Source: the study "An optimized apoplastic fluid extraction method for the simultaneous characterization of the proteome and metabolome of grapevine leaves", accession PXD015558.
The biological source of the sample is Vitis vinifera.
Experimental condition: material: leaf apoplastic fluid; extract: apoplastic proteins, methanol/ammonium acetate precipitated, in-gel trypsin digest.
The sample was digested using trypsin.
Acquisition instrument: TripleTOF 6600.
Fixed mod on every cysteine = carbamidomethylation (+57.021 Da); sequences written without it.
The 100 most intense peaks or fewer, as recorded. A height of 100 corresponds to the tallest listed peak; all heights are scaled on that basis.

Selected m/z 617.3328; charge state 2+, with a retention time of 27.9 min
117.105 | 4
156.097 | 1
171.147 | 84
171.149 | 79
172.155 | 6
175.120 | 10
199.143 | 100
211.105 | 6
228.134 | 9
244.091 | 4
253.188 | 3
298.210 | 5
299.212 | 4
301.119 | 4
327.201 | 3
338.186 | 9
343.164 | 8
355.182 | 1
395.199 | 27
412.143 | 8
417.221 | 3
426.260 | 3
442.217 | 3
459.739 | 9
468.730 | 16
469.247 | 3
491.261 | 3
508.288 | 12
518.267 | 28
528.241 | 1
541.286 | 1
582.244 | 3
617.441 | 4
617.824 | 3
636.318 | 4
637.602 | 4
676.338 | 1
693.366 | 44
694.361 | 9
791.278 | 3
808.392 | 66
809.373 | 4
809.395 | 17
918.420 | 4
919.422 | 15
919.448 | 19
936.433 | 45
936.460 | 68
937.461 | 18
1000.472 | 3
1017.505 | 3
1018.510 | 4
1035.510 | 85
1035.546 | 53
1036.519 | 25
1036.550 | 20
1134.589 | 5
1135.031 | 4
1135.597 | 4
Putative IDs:
- VVVQDGQLGYR	99%
Precursor mass error: -0.2 ppm | Explained intensity: 71% | Cleavages seen: 9 of 10 | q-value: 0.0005 | Residues the ladder does not order: G6-Q7
Assignments:
- 175.120: y1
- 338.186: y2
- 395.199: y3
- 508.288: y4
- 693.366: y6
- 808.392: y7
- 936.460: y8
- 468.730: y8(2+)
- 1035.510: y9
- 518.267: y9(2+)
- 1134.589: y10
- 199.143: b2
- 298.210: b3
- 426.260: b4
- 541.286: b5
- 491.261: y4-NH3
- 676.338: y6-NH3
- 918.420: y8-H2O
- 919.422: y8-NH3
- 459.739: y8-H2O(2+)
- 1017.505: y9-H2O
- 1018.510: y9-NH3
- 171.149: a2
- 228.134: internal VQ
- 244.091: internal QD
- 327.201: internal VVQ
- 343.164: internal VQD
- 172.155: a2 M+1
- 694.361: y6 M+1
- 809.395: y7 M+1
- 937.461: y8 M+1
- 1036.519: y9 M+1
- 1135.597: y10 M+1